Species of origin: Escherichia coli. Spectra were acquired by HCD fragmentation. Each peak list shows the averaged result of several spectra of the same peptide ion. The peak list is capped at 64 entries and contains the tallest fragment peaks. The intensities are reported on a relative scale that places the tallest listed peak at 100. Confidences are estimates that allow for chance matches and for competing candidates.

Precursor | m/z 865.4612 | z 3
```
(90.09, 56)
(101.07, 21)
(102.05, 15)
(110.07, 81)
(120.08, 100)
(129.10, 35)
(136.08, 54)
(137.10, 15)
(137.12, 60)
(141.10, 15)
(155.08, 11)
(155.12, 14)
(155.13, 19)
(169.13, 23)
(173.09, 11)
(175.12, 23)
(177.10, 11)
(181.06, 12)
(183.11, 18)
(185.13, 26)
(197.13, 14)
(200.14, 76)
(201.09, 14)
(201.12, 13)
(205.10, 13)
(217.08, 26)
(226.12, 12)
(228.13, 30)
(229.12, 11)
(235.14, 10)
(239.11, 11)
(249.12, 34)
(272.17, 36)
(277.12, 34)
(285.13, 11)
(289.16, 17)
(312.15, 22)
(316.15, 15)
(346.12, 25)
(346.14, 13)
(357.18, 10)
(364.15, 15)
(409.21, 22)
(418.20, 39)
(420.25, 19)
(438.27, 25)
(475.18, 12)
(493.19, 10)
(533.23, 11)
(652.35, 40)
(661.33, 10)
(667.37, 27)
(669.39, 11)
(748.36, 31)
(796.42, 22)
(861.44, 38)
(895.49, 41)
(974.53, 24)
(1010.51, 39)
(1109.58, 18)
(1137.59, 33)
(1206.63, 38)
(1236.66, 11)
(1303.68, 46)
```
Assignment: NIETFHTAQK[Label:13C(6)15N(2)]LPPVDVETQPGVR[Label:13C(6)15N(4)] 0.99
Theoretical neutral mass: 2593.3619 Da
Cleavages seen: 11 of 22
From protein: Histidinol dehydrogenase (hisD, P06988)
Residues: 94-116
Taxon: Escherichia coli
Order taken from the database: N1-I2, T4-L11, T18-Q19, P20-V22
Annotation:
  101.07 immonium Q
  102.05 immonium E
  110.07 immonium H
  120.08 immonium F
  185.13 y1
  200.14 a2
  228.13 b2
  312.15 internal PVD
  357.18 b3
  409.21 internal PPVD
  438.27 y4
  652.35 y12(2+)
  667.37 y6
  796.42 y7
  895.49 y8
  1010.51 y9
  1109.58 y10
  1206.63 y11
  1303.68 y12